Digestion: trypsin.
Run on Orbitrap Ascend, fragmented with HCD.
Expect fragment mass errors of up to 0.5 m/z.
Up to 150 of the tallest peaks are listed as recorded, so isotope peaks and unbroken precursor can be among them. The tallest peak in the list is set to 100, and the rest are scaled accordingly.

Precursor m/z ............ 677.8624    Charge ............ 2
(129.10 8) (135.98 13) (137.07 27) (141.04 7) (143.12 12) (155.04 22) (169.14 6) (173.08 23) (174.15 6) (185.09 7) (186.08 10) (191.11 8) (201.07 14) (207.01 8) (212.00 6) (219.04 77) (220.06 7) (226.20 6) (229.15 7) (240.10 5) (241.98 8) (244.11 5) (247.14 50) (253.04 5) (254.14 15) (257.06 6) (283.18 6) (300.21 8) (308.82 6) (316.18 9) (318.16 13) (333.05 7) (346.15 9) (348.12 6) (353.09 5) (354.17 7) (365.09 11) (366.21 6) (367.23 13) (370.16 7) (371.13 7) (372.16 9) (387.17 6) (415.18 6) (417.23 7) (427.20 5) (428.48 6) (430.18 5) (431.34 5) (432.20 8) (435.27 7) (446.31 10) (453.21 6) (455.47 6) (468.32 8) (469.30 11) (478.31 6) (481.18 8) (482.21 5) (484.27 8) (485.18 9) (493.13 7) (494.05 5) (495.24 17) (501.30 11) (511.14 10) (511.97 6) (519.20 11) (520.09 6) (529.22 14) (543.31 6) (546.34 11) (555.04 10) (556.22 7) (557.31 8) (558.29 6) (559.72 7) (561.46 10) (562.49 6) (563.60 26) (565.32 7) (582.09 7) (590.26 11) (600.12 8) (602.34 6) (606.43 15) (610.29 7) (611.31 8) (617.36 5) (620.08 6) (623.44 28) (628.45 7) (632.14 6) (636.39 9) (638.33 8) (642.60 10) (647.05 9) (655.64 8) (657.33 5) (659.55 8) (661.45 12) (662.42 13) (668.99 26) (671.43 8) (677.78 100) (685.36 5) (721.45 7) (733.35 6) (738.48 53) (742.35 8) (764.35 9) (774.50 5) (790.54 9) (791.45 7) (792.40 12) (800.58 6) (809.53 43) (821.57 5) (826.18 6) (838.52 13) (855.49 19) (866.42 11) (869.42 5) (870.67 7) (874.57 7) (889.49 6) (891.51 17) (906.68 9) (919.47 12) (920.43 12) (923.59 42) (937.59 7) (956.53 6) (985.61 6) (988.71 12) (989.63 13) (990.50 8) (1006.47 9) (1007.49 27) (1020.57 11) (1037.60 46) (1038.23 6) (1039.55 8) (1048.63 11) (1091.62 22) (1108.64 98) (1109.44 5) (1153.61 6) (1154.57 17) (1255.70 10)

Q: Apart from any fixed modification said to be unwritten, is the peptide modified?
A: Yes. On the peptide: a heavy SILAC label on K12.

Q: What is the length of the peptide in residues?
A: Its length is 12 residues.

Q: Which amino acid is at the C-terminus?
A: Lysine [K].

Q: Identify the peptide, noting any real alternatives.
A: VFANNADQQLVK(+8) (very high)

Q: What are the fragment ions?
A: 1108.64 [y10] | 219.04 [a2] | 738.48 [y6] | 247.14 [b2] | 1037.60 [y9] | 809.53 [y7] | 923.59 [y8] | 623.44 [y5] | 137.07 [y1-18] | 668.99 [prec-18^2+] | 1091.62 [y10-17] | 155.04 [y1] | 495.24 [y4] | 254.14 [y2] | 606.43 [y5-17] | 529.22 [b5-17] | 367.23 [y3] | 318.16 [b3] | 546.34 [b5] | 1020.57 [y9-17] | 1255.70 [y11] | 555.04 [y10^2+] | 300.21 [b3-18] | 432.20 [b4] | 229.15 [b2-18] | 721.45 [y6-17] | 415.18 [b4-17] | 478.31 [y4-17] | 617.36 [b6] | 1109.44 [y10 isotope]

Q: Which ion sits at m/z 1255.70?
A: Peak m/z 1255.70 -> y11: the last 11 residues (FANNADQQLVK), charge 1+.

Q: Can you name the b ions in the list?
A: b2, b3, b4, b5 and b6.